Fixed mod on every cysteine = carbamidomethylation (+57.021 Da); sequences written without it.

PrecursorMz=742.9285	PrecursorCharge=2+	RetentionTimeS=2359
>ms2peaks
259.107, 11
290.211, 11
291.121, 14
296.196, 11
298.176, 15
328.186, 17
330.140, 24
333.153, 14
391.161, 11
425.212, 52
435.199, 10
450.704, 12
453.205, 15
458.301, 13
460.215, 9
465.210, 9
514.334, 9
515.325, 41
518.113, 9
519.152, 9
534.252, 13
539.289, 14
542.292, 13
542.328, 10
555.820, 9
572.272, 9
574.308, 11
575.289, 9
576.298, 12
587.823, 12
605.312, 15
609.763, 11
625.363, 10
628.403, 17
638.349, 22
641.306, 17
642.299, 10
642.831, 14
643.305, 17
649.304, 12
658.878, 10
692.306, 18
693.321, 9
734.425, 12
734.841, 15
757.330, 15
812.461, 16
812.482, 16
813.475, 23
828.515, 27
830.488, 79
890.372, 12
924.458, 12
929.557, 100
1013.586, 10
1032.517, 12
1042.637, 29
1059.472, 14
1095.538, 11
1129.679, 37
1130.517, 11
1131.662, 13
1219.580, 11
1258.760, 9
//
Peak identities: 458.301 is y4, 515.325 is y5, 628.403 is y6, 830.488 is y7, 929.557 is y8, 1042.637 is y9, 1129.679 is y10, 813.475 is y7-17, 425.212 is b4-18, 539.289 is b5-17, 638.349 is b6-17, 734.425 is p-17^2+, 330.140 is int. NQS
Candidate: INQSIVW[Oxidation]IGGILR
Posterior probability: 0.90
Formula: C68H113N19O18; Theoretical neutral mass: 1483.8511 Da; Precursor mass error: -5.8 ppm; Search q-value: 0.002; Protein: Proteoglycan 3 (Prg3, Q9JL95); Residues: 153-165; Observed mass: 1483.842 Da

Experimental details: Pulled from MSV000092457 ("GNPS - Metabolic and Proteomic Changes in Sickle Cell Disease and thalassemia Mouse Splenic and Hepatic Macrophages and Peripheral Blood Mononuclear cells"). Sample: Mus musculus. Macrophages isolated from spleen and liver, plus peripheral blood mononuclear cells, from mice; metabolomic and proteomic LC-MS on a timsTOF Pro 2. The sample: material: spleen macrophages; health: beta-thalassemia; genotype: Hbbth3/+ (heterozygous beta1/beta2 globin deletion). Proteins were subjected to digestion with trypsin. The data come from timsTOF Pro 2.